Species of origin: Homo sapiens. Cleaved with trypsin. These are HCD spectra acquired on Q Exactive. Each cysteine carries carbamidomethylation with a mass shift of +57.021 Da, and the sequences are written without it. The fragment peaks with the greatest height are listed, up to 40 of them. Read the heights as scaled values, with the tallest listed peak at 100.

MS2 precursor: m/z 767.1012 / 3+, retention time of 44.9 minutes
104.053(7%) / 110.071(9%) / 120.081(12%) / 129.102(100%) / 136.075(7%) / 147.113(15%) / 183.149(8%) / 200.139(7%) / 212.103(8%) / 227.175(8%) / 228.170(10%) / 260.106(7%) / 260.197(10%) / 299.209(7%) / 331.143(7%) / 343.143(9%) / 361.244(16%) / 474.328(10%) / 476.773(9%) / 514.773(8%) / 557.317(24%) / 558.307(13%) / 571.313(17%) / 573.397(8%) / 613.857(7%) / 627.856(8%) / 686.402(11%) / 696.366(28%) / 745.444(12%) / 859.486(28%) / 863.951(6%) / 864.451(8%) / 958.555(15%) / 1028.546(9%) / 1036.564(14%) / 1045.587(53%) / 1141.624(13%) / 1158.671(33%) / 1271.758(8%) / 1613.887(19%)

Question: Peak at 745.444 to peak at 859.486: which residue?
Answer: The spacing of 114.042 matches asparagine (N), whose residue mass is 114.043.

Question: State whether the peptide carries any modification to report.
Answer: Negative.

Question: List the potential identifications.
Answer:
1. KVAGMAKPNMIISVNGDVITIK	firm, 99%

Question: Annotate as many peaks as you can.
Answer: M immonium (104.053); y1-H2O (129.102); y1 (147.113); int. AK (200.139); int. PN (212.103); int. II (227.175); b2 (228.170); int. AGM (260.106); y2 (260.197); b3 (299.209); int. AGMA (331.143); int. PNM (343.143); y3 (361.244); y4 (474.328); b10 2+ (514.773); b6 (558.307); b11 2+ (571.313); y5 (573.397); b12 2+ (627.856); b7 (686.402); y7 (745.444); y8 (859.486); b17 2+ (863.951); b17 2+ iso1 (864.451); y9 (958.555); b10 (1028.546); y20 2+ (1036.564); y10 (1045.587); b11 (1141.624); y11 (1158.671); y12 (1271.758); y15 (1613.887)

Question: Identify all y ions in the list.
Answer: y1, y2, y3, y4, y5, y7, y8, y9, y10, y11, y12, y15 and y20.

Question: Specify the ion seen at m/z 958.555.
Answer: The ion y9 gives the peak at m/z 958.555; it corresponds to the last 9 residues (VNGDVITIK), charge 1+.